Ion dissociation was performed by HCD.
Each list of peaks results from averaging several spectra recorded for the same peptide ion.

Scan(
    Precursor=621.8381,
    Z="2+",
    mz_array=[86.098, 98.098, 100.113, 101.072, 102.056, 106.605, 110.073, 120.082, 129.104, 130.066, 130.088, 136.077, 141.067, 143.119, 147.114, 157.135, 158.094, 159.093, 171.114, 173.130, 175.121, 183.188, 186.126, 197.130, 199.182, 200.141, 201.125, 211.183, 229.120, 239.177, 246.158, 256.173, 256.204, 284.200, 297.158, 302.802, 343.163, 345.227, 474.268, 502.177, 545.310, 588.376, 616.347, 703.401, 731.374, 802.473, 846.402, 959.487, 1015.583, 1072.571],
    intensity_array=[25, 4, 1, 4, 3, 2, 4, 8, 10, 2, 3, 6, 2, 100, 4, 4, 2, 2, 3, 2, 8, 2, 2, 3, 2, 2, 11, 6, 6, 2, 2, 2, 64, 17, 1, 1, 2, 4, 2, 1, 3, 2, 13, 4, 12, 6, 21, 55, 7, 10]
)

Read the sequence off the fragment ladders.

Precursor: m/z 621.8381; charge: 2+; neutral mass: 1241.662 Da.

The y ladder begins at 19.018 (water plus a proton) and is read from the C-terminus:
y1 175.121: +156.103 = R
y2 246.158: +71.037 = A
y3 345.227: +99.069 = V
y4 474.268: +129.041 = E
y5 545.310: +71.042 = A
y6 616.347: +71.037 = A
y7 731.374: +115.027 = D
y8 846.402: +115.028 = D
y9 959.487: +113.085 = L/I
y10 1072.571: +113.084 = L/I
Last y ion to whole peptide (MH+): 170.10 = a gap consistent with A + V, or G + L/I

The b series is read from the N-terminus and starts from a proton (1.007):
b ion 171.114: +170.107 = a gap consistent with A + V, or G + L/I
b ion 284.200: +113.086 = L/I

Partial sequence: [gap 170.107]LLDDAAEVAR. L is written for L/I.

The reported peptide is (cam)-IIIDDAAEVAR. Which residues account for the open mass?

(cam)-I accounts for the 170.107 gap (calc. 170.106).
Peptide mass: 1241.662 Da (calculated).

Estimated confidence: 99%
Peaks accounted for: 86.098 is imm(L/I), 102.056 is imm(E), 143.119 is a1, 158.094 is y1-NH3, 171.114 is b1, 175.121 is y1, 201.125 is internal ID-CO, 229.120 is internal ID, 246.158 is y2, 256.204 is a2, 284.200 is b2, 345.227 is y3, 474.268 is y4, 545.310 is y5, 616.347 is y6, 731.374 is y7, 846.402 is y8, 959.487 is y9, 1072.571 is y10